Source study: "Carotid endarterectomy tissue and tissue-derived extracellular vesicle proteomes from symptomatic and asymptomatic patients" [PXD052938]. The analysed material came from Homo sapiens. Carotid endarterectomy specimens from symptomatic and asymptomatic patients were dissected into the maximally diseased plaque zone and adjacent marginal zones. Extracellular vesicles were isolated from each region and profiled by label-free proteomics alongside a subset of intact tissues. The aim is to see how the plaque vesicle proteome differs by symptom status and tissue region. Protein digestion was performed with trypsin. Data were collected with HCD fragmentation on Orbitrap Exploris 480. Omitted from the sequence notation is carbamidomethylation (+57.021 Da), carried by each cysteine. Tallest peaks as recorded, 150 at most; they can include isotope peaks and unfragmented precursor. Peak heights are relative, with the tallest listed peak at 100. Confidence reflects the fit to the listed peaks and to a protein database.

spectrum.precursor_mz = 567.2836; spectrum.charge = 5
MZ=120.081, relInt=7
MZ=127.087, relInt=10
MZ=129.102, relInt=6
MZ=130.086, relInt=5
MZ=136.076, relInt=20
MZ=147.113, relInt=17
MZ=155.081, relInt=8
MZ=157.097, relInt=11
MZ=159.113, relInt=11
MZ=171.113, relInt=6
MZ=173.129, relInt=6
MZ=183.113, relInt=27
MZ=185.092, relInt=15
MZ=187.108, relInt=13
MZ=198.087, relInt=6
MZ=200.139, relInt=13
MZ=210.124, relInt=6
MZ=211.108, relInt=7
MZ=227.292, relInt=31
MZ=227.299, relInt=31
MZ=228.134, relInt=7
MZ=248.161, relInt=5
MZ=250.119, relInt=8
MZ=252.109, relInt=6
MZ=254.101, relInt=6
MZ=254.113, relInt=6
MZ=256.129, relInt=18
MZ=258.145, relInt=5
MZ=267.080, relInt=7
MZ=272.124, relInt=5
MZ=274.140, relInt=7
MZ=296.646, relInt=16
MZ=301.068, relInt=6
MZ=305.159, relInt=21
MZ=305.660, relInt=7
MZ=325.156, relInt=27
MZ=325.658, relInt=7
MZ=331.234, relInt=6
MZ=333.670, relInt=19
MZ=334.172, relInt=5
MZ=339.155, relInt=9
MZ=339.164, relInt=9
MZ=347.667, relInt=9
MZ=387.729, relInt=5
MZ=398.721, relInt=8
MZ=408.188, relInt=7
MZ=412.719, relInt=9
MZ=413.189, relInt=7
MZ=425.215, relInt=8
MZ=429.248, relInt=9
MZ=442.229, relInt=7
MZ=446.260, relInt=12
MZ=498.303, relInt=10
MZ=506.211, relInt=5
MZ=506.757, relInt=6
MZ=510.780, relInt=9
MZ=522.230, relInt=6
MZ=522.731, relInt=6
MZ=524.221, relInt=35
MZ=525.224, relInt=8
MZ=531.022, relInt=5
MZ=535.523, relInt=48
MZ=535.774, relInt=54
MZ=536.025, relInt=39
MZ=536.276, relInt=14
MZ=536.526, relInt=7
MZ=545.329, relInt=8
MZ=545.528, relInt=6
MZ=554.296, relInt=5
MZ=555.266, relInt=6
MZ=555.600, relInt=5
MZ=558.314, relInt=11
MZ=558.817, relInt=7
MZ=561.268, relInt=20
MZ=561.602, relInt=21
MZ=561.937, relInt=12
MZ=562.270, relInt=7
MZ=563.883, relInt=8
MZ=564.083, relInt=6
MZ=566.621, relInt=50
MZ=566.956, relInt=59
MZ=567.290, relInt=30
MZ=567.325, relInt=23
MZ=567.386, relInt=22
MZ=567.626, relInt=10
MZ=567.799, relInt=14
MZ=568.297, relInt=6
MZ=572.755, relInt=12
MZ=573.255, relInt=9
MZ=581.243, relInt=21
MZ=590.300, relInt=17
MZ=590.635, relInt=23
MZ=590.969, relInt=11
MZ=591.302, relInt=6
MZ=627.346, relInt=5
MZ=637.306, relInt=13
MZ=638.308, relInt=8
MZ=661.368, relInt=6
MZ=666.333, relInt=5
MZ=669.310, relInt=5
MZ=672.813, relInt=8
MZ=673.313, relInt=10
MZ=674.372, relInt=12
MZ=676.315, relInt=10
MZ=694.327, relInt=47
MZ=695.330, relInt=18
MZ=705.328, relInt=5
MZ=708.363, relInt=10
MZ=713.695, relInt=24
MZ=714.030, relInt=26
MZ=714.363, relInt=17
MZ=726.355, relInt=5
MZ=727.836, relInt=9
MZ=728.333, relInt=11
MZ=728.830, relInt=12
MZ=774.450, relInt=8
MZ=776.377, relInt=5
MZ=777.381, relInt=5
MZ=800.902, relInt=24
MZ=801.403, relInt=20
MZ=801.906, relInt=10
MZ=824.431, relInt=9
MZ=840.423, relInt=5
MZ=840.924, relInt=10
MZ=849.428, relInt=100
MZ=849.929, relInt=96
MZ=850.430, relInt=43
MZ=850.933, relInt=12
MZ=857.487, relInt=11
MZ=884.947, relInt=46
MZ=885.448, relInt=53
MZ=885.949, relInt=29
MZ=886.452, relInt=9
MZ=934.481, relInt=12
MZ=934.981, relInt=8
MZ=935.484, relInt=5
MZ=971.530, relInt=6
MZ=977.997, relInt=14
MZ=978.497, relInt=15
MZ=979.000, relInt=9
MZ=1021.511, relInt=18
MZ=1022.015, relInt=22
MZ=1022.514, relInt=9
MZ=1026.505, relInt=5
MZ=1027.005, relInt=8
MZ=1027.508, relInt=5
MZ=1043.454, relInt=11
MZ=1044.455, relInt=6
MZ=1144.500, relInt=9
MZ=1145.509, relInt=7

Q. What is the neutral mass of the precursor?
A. The value is 2831.382 Da, the product of (m/z − 1.00728) and 5.

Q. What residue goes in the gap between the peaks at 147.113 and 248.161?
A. Peak-to-peak difference 101.048; matches threonine (T), residue mass 101.048.

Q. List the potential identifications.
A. GGHSGQLGPSSVAPSFRPEDELEHLTK
Probability correct: 0.99

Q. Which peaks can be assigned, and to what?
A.
* 120.081 = immonium F
* 129.102 = y1-H2O
* 130.086 = y1-NH3
* 147.113 = y1
* 248.161 = y2
* 252.109 = b3
* 254.101 = b6-NH3++
* 254.113 = internal PSS-H2O
* 256.129 = internal APS
* 258.145 = internal SVA
* 272.124 = internal PSS
* 274.140 = internal SSV
* 339.155 = b8-NH3++
* 347.667 = b8++
* 442.229 = internal PSSVA
* 498.303 = y4
* 506.211 = b6-H2O
* 524.221 = b6
* 525.224 = b6 iso1
* 563.883 = parent-NH3^5
* 564.083 = parent-NH3^5 iso1
* 590.300 = y15+++
* 590.635 = y15+++ iso1
* 590.969 = y15+++ iso2
* 591.302 = y15+++ iso3
* 627.346 = y5
* 637.306 = b7
* 638.308 = b7 iso1
* 666.333 = a8
* 676.315 = b8-H2O
* 694.327 = b8
* 695.330 = b8 iso1
* 713.695 = y19+++
* 714.030 = y19+++ iso1
* 714.363 = y19+++ iso2
* 800.902 = y13++
* 801.403 = y13++ iso1
* 801.906 = y13++ iso2
* 840.423 = y14-H2O++
* 840.924 = y14-H2O++ iso1
* 849.428 = y14++
* 849.929 = y14++ iso1
* 850.430 = y14++ iso2
* 850.933 = y14++ iso3
* 884.947 = y15++
* 885.448 = y15++ iso1
* 885.949 = y15++ iso2
* 886.452 = y15++ iso3
* 934.481 = y16++
* 934.981 = y16++ iso1
* 935.484 = y16++ iso2
* 977.997 = y17++
* 978.497 = y17++ iso1
* 979.000 = y17++ iso2
* 1021.511 = y18++
* 1022.015 = y18++ iso1
* 1022.514 = y18++ iso2

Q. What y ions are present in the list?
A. y1, y2, y4, y5, y13, y14, y15, y16, y17, y18 and y19.

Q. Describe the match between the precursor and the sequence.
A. A theoretical m/z of 567.2840 puts the error at -0.8 ppm.

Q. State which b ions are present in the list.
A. b3, b6, b7 and b8.